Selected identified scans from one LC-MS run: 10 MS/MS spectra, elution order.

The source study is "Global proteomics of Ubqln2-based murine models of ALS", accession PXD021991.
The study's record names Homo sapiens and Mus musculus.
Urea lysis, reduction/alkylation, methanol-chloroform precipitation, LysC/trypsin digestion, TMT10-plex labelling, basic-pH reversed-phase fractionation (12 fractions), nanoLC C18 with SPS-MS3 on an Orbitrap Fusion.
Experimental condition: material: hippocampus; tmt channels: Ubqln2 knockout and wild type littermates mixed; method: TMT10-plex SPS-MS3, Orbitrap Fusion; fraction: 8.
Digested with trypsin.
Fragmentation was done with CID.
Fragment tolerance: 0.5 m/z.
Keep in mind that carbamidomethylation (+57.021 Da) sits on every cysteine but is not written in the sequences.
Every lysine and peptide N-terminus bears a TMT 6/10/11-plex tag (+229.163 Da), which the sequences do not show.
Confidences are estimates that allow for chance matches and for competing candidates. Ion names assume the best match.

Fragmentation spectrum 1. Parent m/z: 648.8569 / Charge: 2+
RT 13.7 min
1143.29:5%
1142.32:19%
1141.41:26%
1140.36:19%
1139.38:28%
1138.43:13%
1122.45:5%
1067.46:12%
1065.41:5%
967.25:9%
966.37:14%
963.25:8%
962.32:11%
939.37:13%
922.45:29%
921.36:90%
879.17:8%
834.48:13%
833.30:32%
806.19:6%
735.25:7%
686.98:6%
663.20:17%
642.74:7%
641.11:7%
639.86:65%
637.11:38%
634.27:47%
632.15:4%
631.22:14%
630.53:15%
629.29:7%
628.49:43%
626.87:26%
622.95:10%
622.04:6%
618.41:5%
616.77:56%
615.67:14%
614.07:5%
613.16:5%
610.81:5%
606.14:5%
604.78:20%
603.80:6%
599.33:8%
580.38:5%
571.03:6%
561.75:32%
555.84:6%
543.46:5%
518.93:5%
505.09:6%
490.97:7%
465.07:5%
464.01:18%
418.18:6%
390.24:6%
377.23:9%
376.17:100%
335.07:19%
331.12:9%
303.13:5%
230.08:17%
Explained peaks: 376.17 y1; 921.36 b7; 639.86 precursor-H2O++; 634.27 b4; 922.45 b7 M+1; 663.20 y4; 966.37 y7; 331.12 b1; 377.23 y1 M+1; 967.25 y7 M+1; 735.25 b5; 418.18 b2; 806.19 b6; 505.09 b3; 390.24 a2; 303.13 a1
Candidates, best first:
* TSSETADK (confidence 0.99)
Calculated monoisotopic mass: 1295.6975 Da | Species: Mus musculus

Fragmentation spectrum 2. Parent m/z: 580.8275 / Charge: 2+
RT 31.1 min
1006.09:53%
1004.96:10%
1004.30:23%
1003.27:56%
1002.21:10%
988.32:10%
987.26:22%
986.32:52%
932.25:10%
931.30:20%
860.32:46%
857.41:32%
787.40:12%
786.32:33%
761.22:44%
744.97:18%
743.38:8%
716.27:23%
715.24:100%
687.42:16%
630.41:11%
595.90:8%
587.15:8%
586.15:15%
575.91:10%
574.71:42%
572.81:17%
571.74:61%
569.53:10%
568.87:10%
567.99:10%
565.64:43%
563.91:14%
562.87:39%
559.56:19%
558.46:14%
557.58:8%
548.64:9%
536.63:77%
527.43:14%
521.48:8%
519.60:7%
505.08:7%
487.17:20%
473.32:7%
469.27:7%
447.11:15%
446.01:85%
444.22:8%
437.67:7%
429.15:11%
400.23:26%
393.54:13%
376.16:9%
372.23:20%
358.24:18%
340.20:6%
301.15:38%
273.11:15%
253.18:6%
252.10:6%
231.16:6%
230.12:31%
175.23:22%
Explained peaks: 715.24 b5; 446.01 y4; 571.74 precursor-H2O++; 986.32 b8; 860.32 y8; 761.22 y7; 301.15 b1; 786.32 b6; 857.41 b7; 400.23 b2; 716.27 b5 M+1; 175.23 y1; 987.26 b8 M+1; 487.17 b3; 372.23 a2; 586.15 b4; 273.11 a1; 447.11 y4 M+1; 787.40 b6 M+1; 743.38 y7-H2O; 469.27 b3-H2O
Candidates, best first:
* AVSVEAAER (confidence 0.99)
Calculated monoisotopic mass: 1159.6400 Da

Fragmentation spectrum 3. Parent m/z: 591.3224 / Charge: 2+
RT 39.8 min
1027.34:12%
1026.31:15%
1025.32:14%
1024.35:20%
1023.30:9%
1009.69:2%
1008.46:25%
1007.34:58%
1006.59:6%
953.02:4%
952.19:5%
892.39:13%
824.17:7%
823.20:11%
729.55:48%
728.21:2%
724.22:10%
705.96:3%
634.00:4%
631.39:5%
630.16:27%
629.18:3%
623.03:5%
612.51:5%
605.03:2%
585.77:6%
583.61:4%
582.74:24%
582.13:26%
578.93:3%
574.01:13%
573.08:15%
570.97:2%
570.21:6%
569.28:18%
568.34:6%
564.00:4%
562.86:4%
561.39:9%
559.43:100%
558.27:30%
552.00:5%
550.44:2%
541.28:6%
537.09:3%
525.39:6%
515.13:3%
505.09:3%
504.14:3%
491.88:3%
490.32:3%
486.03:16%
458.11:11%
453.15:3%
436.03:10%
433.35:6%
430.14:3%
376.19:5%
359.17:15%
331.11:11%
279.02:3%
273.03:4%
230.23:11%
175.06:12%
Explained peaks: 559.43 b3; 1007.34 b7; 729.55 b5; 630.16 b4; 582.13 precursor-H2O++; 1008.46 b7 M+1; 359.17 b1; 892.39 b6; 175.06 y1; 458.11 b2; 331.11 a1; 823.20 y7; 436.03 y3-NH3; 724.22 y6; 824.17 y7 M+1; 541.28 b3-H2O; 273.03 y2-NH3; 453.15 y3; 430.14 a2
Candidates, best first:
* EVTAVYDR (confidence 0.99)
Calculated monoisotopic mass: 1180.6291 Da | Species: Mus musculus

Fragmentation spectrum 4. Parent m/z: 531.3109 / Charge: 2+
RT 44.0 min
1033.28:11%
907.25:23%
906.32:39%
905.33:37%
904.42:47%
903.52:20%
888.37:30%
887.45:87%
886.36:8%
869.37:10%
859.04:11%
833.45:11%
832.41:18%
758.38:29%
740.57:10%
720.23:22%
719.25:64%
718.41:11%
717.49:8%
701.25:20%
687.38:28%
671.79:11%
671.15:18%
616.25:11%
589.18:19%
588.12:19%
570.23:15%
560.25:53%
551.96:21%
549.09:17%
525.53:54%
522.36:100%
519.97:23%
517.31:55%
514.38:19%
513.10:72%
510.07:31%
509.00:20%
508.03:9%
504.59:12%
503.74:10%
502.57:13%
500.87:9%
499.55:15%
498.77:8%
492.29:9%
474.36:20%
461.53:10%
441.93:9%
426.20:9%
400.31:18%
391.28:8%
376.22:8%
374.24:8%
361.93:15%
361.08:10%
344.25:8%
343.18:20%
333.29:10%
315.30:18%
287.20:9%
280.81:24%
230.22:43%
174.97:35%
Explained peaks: 522.36 precursor-H2O++; 887.45 b7; 719.25 y7; 174.97 y1; 888.37 b7 M+1; 758.38 b6; 720.23 y7 M+1; 701.25 y7-H2O; 343.18 b1; 400.31 b2; 549.09 y5; 570.23 b4; 869.37 b7-H2O; 492.29 y4; 391.28 y3; 374.24 y3-NH3
Candidates, best first:
* LGLGTSER (confidence 0.99)
Calculated monoisotopic mass: 1060.6080 Da | Species: Mus musculus

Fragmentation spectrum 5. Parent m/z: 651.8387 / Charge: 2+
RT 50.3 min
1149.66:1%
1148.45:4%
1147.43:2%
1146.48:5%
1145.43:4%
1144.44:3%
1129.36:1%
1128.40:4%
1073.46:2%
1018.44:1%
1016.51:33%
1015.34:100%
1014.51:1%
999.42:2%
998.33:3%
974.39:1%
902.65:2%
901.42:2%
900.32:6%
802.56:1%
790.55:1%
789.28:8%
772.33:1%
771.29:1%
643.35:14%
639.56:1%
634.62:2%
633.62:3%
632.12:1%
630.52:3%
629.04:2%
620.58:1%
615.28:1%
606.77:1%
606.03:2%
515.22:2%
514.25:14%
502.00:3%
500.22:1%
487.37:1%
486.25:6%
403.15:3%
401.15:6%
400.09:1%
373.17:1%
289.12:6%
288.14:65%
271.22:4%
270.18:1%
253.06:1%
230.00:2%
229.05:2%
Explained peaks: 1015.34 b7; 288.14 y2; 514.25 b3; 789.28 y6; 900.32 b6; 486.25 a3; 401.15 b2; 1128.40 b8; 271.22 y2-NH3; 403.15 y3; 901.42 b6 M+1; 1129.36 b8 M+1
Candidates, best first:
* GNLPCEDLR (confidence 0.99)
Calculated monoisotopic mass: 1301.6601 Da

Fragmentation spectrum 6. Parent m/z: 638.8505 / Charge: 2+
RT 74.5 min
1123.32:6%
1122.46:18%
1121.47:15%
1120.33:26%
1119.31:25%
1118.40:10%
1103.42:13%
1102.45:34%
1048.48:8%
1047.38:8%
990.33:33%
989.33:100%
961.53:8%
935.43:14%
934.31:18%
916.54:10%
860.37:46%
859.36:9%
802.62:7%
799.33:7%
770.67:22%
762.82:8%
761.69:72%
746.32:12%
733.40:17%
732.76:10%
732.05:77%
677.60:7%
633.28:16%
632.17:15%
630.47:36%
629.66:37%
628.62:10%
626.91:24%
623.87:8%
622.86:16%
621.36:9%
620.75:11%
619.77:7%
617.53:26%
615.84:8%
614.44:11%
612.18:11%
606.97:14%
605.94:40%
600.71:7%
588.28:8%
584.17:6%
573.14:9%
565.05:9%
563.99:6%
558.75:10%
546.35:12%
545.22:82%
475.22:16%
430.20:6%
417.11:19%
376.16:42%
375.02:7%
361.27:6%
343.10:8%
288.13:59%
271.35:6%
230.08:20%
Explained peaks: 989.33 b7; 545.22 b3; 288.13 y2; 860.37 b6; 629.66 precursor-H2O++; 1102.45 b8; 990.33 b7 M+1; 417.11 y3; 934.31 y8; 632.17 b4; 1103.42 b8 M+1; 546.35 b3 M+1; 343.10 b1; 430.20 b2
Candidates, best first:
* LSDSVEELR (confidence 0.99)
Calculated monoisotopic mass: 1275.6873 Da | Species: Mus musculus

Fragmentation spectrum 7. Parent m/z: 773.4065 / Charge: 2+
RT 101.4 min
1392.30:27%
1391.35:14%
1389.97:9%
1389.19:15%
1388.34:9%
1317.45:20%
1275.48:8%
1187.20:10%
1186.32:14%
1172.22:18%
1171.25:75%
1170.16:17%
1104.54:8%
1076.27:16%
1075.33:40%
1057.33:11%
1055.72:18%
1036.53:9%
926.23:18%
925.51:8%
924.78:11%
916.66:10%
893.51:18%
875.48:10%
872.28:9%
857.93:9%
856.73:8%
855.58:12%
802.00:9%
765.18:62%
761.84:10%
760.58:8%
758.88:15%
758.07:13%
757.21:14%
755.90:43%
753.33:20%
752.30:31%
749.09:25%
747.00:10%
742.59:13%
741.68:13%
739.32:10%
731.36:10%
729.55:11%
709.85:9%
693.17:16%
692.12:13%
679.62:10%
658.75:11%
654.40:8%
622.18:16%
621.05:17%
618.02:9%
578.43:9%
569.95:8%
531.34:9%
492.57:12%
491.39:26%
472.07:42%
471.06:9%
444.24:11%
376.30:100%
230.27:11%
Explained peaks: 376.30 y1; 491.39 y2; 1055.72 b7; 1036.53 y7-H2O; 654.40 y3; 925.51 y6
Candidates, best first:
* MMEASLYDK (confidence 0.98)
Calculated monoisotopic mass: 1544.7984 Da

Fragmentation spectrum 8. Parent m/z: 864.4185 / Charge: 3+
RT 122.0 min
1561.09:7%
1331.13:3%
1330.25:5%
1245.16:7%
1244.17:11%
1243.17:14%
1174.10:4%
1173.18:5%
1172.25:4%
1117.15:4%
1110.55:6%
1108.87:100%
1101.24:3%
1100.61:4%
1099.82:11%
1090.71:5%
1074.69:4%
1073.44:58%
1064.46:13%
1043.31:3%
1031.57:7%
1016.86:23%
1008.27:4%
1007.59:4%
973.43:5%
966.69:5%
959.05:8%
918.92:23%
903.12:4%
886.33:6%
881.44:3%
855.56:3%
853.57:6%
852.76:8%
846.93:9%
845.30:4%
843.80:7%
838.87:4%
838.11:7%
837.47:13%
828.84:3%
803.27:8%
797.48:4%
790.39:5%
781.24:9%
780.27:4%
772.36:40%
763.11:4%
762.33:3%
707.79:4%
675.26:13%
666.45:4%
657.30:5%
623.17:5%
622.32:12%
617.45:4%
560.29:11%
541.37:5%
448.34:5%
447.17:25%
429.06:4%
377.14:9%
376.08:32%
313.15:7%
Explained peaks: 1108.87 b18++; 1073.44 b17++; 376.08 y1; 447.17 y2; 1016.86 b16++; 1243.17 b9; 1064.46 b17-H2O++ or b17-NH3++; 837.47 b13++; 675.26 y4; 622.32 b9++ or y9-H2O++; 1244.17 b9 M+1; 1099.82 b18-H2O++ or b18-NH3++; 560.29 y3; 781.24 b12++; 377.14 y1 M+1; 846.93 y13-H2O++; 803.27 y5; 959.05 b15++; 448.34 y2 M+1; 1330.25 b10; 780.27 b5; 1172.25 b8; 1331.13 b10 M+1; 762.33 b5-H2O; 881.44 b6
Candidates, best first:
* DQGSYTCMASTELDQDLAK (confidence 0.99)
Calculated monoisotopic mass: 2590.2297 Da | Species: Mus musculus

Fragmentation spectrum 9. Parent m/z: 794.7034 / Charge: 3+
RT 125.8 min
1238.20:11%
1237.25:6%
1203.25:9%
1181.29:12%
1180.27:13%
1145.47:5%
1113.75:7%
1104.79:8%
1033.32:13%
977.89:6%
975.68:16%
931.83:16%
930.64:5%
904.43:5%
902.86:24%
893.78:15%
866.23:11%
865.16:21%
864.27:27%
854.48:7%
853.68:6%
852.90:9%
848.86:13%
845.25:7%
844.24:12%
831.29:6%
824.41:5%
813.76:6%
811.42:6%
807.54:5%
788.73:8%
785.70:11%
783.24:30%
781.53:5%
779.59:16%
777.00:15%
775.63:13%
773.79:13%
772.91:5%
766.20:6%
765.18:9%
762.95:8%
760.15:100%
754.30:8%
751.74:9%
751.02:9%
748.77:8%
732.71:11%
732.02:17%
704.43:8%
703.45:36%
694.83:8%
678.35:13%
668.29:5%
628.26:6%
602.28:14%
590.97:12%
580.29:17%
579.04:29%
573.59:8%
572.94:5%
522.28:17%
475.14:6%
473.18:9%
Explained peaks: 760.15 b12++; 703.45 b11++; 579.04 y5; 864.27 y8; 902.86 b15++; 522.28 y4; 678.35 y6; 1180.27 b8; 1033.32 b7; 1181.29 b8 M+1; 732.71 y14++; 852.90 b14++; 1237.25 b9; 1145.47 y11
Candidates, best first:
* ELGDDCNFGPALGEVGEAM[Oxidation]R (confidence 0.99)
Calculated monoisotopic mass: 2381.0831 Da

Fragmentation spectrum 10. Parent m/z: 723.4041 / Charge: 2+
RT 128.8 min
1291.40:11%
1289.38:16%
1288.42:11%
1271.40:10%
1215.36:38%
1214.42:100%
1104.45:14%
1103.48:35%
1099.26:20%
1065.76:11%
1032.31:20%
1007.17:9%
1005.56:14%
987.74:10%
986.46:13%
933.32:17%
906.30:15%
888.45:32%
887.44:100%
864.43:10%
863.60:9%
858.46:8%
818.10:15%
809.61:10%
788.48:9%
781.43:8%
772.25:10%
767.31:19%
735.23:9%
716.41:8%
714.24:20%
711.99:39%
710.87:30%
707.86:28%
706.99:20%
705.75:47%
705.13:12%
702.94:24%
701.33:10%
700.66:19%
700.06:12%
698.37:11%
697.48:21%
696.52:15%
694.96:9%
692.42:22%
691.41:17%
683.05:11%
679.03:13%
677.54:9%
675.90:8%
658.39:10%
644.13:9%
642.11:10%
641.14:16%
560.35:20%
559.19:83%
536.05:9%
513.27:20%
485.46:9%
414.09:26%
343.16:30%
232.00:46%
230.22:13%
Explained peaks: 1214.42 b9; 887.44 b6; 559.19 y5; 232.00 y2; 1215.36 b9 M+1; 1103.48 y10; 888.45 b6 M+1; 343.16 b1; 414.09 b2; 560.35 y5 M+1; 513.27 b3; 1032.31 y9; 714.24 precursor-H2O++; 933.32 y8; 641.14 b4; 1104.45 y10 M+1; 986.46 b7; 1271.40 b10; 772.25 b5
Candidates, best first:
* LAVQMDVLDGR (confidence 0.99)
Calculated monoisotopic mass: 1444.7911 Da | Species: Mus musculus